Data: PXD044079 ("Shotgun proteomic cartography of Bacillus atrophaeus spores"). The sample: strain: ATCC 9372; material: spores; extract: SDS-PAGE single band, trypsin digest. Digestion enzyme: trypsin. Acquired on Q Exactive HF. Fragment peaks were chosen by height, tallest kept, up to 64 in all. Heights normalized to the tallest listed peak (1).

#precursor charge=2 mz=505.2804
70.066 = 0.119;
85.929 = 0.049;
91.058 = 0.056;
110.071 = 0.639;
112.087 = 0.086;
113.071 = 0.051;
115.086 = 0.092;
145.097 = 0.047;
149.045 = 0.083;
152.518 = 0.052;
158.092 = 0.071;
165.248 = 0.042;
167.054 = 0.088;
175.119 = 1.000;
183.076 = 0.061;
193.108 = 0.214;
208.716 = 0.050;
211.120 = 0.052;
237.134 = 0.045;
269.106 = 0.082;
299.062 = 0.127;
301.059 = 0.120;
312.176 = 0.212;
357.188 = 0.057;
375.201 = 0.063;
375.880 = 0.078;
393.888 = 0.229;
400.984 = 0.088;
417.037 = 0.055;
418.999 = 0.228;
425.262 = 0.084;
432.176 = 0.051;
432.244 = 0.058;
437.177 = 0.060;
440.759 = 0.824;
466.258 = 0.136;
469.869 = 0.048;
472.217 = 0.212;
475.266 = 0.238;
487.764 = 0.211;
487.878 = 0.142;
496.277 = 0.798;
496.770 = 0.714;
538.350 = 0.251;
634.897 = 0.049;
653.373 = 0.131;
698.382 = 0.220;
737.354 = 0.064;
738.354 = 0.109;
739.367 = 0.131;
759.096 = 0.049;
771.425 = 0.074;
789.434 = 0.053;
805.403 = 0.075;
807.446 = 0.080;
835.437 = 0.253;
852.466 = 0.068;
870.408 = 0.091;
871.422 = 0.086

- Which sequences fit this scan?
  EARDILHR (firm)

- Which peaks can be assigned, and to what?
  110.071 [H immonium]; 112.087 [R-NH3 immonium]; 158.092 [y1-NH3]; 175.119 [y1]; 183.076 [b2-H2O]; 312.176 [y2]; 357.188 [b3]; 425.262 [y3]; 432.244 [y7-NH3 2+]; 440.759 [y7 2+]; 472.217 [b4]; 496.277 [precursor-H2O 2+]; 496.770 [precursor-NH3 2+]; 538.350 [y4]; 653.373 [y5]; 698.382 [b6]; 807.446 [a7]; 835.437 [b7]

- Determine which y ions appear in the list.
  y1, y2, y3, y4, y5 and y7.

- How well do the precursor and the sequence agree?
  Against the calculated m/z of 505.2805, the error is -0.2 ppm.

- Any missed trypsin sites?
  The peptide has 1, after R3.